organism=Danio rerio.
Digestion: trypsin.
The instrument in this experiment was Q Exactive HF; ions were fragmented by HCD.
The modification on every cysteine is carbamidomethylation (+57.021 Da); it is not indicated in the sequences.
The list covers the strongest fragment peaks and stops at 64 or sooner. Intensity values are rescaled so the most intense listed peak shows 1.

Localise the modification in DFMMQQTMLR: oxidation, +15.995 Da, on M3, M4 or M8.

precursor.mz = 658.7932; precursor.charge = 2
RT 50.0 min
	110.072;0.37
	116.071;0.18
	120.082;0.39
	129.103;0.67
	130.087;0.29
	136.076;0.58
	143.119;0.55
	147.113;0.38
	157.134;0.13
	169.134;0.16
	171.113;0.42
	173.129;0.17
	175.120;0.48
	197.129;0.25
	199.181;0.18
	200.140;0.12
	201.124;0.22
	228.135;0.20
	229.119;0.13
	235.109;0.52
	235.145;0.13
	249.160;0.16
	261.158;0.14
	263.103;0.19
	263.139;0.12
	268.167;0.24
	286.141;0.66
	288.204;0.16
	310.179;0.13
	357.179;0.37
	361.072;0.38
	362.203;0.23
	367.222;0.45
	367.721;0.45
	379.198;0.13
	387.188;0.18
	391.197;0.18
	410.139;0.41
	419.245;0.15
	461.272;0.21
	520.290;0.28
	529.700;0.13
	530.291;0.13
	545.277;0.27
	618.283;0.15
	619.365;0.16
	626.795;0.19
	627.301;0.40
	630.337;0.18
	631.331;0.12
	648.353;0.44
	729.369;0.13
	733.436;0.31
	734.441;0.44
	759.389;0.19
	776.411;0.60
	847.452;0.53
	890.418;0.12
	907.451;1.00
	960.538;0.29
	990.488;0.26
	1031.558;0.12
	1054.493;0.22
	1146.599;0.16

The modified site is M3, giving DFM(+15.99)MQQTMLR. There is a fit between b3 at 410.139 and y7 at 907.451 and M3, and none between b3 at 410.139 and y7 at 907.451 and M4. The fragment evidence, y5 at 648.353, y6 at 776.411 and y7 at 907.451, agrees with M3 but not with M8.

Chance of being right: 0.99
Annotated peaks:
907.451	y7
776.411	y6
235.109	a2
175.120	y1
648.353	y5
410.139	b3
120.082	F immonium
520.290	y4
990.488	y8-CH4SO
1054.493	y8
263.103	b2
759.389	y6-NH3
626.795	precursor-CH4SO 2+
630.337	y5-H2O
288.204	y2
419.245	y3
631.331	y5-NH3
890.418	y7-NH3